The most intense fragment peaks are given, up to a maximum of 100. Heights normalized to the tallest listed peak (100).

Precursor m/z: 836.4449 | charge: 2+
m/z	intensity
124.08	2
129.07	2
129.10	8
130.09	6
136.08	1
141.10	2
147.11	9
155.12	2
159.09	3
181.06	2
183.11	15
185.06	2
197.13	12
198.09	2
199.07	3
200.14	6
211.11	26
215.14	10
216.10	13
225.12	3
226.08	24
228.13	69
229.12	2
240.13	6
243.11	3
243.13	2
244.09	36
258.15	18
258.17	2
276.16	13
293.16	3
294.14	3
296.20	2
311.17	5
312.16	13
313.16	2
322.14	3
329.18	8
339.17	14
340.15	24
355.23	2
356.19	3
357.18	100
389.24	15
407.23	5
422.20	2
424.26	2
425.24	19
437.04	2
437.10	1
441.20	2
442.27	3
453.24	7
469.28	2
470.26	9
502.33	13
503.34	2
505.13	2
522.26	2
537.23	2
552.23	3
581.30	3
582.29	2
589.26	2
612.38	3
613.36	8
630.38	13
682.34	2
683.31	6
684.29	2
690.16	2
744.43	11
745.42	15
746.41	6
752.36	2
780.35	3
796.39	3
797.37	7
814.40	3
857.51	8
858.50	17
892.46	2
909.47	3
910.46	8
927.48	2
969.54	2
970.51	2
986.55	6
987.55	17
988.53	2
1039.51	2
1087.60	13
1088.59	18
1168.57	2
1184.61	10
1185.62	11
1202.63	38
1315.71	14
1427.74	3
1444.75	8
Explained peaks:
  147.11 y1 +K
  276.16 y2 +E
  389.24 y3 +I
  502.33 y4 +L
  630.38 y5 +Q
  745.42 y6 +N[Deamidated]
  858.50 y7 +I
  987.55 y8 +E
  1088.59 y9 +T
  1202.63 y10 +N
  1315.71 y11 +I
  1444.75 y12 +E
  228.13 b2 +IN
  357.18 b3 +E
  470.26 b4 +I
  814.40 b7 +NTE
  927.48 b8 +I
  129.10 y1-H2O
  130.09 y1-NH3
  258.15 y2-H2O
  612.38 y5-H2O
  613.36 y5-NH3
  969.54 y8-H2O
  970.51 y8-NH3
  1184.61 y10-H2O
  1185.62 y10-NH3
  1427.74 y12-NH3
  211.11 b2-NH3
  339.17 b3-H2O
  340.15 b3-NH3
  453.24 b4-NH3
  796.39 b7-H2O
  797.37 b7-NH3
  909.47 b8-H2O
  910.46 b8-NH3
  200.14 a2
  329.18 a3
  442.27 a4
  198.09 internal NT-H2O
  215.14 internal EI-CO
  216.10 internal NT
  225.12 internal EI-H2O
  226.08 internal NE-H2O
  229.12 internal IN[Deamidated]
  243.13 internal EI
  244.09 internal NE
  355.23 internal QLI
Best candidate: INEINTEIN[Deamidated]QLIEK
Estimated probability: 98%
Modifications: deamidation on N9
Molecular formula: C72H122N18O27
Calculated monoisotopic mass: 1670.8727 Da
Precursor mass error: +1.5 ppm
Bond coverage: 12 of 13
Source protein: Intraflagellar transport protein 81 homolog (IFT81, Q8WYA0)
Protein positions: 316-329
Order not fixed by the main ion series: I1-N2

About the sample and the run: organism=Homo sapiens. The protease here was trypsin. Peptides were fragmented with HCD.